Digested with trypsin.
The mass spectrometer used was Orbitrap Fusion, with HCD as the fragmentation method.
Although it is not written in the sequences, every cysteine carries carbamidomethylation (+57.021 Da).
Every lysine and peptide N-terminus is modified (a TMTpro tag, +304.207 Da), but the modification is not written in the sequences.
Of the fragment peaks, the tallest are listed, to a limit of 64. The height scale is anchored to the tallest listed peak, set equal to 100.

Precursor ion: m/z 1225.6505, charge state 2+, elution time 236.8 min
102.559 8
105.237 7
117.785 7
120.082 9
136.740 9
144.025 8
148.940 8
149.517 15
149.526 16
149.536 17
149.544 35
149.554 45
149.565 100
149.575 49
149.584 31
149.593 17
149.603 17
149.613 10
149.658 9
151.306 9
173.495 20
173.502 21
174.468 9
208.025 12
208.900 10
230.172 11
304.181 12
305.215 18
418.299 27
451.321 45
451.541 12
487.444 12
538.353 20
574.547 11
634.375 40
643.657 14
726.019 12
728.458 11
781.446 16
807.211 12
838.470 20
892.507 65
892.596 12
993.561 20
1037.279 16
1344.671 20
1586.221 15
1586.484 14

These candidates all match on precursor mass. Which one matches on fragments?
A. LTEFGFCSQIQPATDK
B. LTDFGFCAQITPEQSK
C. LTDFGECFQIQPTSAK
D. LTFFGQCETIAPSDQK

LTDFGFCAQITPEQSK (B). Matched b and y ions by option: 2 for A, 9 for B, 5 for C and 3 for D.

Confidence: confident
Matched peaks:
451.32: y1
538.35: y2
892.51: y5
993.56: y6
418.30: b1
634.38: b3
781.45: b4
838.47: b5
1344.67: b9
120.08: imm(F)
305.22: whole tag